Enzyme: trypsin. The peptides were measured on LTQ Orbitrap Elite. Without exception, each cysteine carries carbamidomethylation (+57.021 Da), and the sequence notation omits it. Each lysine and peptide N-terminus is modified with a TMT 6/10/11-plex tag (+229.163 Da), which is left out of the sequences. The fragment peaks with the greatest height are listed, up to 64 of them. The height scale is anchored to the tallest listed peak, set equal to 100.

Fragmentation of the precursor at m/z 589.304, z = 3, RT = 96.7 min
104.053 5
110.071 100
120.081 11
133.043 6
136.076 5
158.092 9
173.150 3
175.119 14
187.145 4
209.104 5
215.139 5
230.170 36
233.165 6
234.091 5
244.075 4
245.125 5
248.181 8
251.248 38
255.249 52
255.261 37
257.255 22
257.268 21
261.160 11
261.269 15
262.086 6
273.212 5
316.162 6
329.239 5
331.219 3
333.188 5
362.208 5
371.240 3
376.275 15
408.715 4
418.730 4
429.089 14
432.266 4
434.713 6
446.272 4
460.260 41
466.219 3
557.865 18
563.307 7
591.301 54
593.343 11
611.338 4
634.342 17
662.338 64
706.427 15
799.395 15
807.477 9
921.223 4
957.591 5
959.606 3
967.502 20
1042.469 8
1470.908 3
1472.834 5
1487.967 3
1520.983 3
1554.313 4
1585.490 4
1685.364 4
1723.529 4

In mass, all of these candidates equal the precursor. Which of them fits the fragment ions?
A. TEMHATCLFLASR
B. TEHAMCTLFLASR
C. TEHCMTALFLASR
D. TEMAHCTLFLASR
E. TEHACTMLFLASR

The answer is D, TEMAHCTLFLASR.

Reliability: very high, 99%
Peaks accounted for:
104.053  M immonium
110.071  H immonium
120.081  F immonium
133.043  C(cam) immonium
158.092  y1-17
175.119  y1
187.145  internal-TL-28
209.104  internal-AH
215.139  internal-TL
230.170  tag ion
233.165  internal-LF-28
234.091  internal-CT-28
244.075  internal-CT-18
245.125  y2-17
261.160  internal-LF
262.086  internal-CT
316.162  y3-17
331.219  b1
333.188  y3
362.208  internal-TLF
432.266  a2
446.272  y4
460.260  b2
563.307  a3
591.301  b3
593.343  y5
634.342  a4
662.338  b4
706.427  y6
799.395  b5
807.477  y7
967.502  y8
1042.469  b7-18